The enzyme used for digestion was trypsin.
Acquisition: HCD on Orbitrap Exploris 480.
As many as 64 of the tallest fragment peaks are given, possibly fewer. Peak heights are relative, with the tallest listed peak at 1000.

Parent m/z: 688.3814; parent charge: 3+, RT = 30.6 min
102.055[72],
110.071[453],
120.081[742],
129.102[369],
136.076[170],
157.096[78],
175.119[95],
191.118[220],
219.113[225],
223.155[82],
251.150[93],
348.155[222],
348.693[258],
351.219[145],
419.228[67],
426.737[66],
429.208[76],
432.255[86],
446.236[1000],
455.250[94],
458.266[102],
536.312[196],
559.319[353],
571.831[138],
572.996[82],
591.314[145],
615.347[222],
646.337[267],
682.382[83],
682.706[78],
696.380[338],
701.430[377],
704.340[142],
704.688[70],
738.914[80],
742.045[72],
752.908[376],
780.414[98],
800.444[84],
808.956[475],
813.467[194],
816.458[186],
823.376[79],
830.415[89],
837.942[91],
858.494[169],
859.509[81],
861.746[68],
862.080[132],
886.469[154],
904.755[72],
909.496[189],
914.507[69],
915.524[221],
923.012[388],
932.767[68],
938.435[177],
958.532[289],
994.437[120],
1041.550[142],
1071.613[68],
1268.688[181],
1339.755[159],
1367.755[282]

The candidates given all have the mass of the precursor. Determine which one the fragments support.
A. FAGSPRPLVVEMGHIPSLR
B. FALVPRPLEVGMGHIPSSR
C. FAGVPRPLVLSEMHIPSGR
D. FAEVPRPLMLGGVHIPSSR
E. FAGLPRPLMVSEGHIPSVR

It's D: FAEVPRPLMLGGVHIPSSR. Matched fragment ions of the b and y series: 4 for A, 10 for B, 4 for C, 19 for D and 5 for E.

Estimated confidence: confident, 99%
Interpreted peaks: immonium E 102.06, immonium H 110.07, immonium F 120.08, int GV-CO 129.10, int GV 157.10, y1+ 175.12, a2+ 191.12, b2+ 219.11, int HI-CO 223.16, int HI 251.15, b3+ 348.16, y6++ 348.69, y8++ 426.74, b4-H2O+ 429.21, y4+ 446.24, y9++ 455.25, y5+ 559.32, y13++ 682.38, precursor-NH3+++ 682.71, y6+ 696.38, b14++ 752.91, b7-NH3+ 780.41, b15-H2O++ 800.44, y15++ 808.96, y16++ 858.49, y9+ 909.50, y17-NH3++ 914.51, y17++ 923.01, y18++ 958.53, b9+ 1041.55, b12+ 1268.69, a13+ 1339.76, b13+ 1367.76
Further peaks fit a co-eluting peptide: GMKNTAEGYNVATDKYEDLLSAGVVDPTKVTR [z=5] - y6+ 701.43, y7+ 816.46, y8+ 915.52, y10+ 1071.61